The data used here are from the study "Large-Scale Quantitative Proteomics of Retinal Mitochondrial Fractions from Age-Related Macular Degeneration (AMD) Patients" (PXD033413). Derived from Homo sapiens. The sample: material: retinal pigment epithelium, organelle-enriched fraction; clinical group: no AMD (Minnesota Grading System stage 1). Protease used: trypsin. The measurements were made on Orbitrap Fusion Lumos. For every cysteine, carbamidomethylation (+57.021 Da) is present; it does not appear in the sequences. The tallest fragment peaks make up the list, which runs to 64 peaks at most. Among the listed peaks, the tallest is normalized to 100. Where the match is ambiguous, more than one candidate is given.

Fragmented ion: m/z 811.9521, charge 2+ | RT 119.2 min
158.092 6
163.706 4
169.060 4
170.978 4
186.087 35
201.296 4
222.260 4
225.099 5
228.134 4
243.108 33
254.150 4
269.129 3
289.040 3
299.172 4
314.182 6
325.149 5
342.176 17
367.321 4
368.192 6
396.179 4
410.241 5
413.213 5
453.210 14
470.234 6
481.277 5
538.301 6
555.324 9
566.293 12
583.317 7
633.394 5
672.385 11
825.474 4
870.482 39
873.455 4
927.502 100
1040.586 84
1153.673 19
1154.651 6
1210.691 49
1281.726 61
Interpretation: NAGVAGIIGPTPWLTR (0.99)
Formula: C74H119N21O20
Matched intensity: 88%
Bonds covered: 9 of 15
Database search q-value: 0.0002
Protein match: Retinol dehydrogenase 5 (RDH5, Q92781)
Location: 111-126
Neutral mass: 1621.890 Da
Peptide ends: one end was not made by the enzyme
Peak annotations:
  672.385 y5
  870.482 y7
  927.502 y8
  1040.586 y9
  1153.673 y10
  1210.691 y11
  1281.726 y12
  186.087 b2
  243.108 b3
  342.176 b4
  413.213 b5
  470.234 b6
  583.317 b7
  169.060 b2-17
  225.099 b3-18
  325.149 b4-17
  453.210 b6-17
  566.293 b7-17
  158.092 a2
  314.182 a4
  555.324 a7
  228.134 internal-AGV
  299.172 internal-AGVA